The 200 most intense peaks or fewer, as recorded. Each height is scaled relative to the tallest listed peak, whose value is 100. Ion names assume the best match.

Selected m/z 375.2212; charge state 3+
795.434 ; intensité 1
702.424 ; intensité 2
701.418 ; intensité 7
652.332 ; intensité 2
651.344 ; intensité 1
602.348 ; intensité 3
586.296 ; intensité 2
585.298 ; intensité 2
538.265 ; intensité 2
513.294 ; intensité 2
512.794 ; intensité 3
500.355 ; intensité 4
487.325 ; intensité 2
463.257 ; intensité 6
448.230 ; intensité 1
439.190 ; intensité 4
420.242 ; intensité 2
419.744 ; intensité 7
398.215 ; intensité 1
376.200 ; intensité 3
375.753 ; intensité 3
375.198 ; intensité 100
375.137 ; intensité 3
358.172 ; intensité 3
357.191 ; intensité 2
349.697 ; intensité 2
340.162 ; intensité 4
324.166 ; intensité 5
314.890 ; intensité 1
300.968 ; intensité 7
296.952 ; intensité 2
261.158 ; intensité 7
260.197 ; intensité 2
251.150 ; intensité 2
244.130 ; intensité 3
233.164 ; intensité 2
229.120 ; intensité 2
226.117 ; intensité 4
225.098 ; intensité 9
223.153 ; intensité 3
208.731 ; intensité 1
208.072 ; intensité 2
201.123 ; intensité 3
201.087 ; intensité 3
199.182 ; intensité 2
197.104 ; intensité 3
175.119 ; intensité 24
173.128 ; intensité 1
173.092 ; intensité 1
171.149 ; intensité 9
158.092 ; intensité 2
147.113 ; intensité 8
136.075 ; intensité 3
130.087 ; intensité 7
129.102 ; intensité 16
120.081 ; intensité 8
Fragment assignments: 147.113 y_1; 261.158 y_2; 487.325 y_4; 602.348 y_5; 701.418 y_6; 419.744 y_7^2; 463.257 y_8^2; 512.794 y_9^2; 129.102 y_1-18; 130.087 y_1-17; 244.130 y_2-17; 171.149 a_2; 324.166 internal-VSH; 439.190 internal-SHVD; 420.242 y_7^2 iso1; 513.294 y_9^2 iso1; 702.424 y_6 iso1
Ranking:
1. VVSHVDILNK - 0.99
Theoretical neutral mass: 1122.6397 Da
Error: +1.8 ppm
Cleavages seen: 8 of 9

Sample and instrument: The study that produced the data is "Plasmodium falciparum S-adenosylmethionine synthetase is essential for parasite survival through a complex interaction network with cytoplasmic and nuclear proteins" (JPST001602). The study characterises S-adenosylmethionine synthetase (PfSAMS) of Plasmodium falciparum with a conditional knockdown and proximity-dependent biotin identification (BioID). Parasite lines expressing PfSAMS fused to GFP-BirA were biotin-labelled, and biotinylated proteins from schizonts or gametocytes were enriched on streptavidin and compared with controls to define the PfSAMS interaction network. Experimental condition: organism: Plasmodium falciparum; strain: NF54; extract: streptavidin pull-down of biotinylated proteins; method: nanoLC-MS/MS Orbitrap Exploris 480 DDA positive mode. The peptides result from digestion with trypsin. The technique used to fragment the peptides was HCD.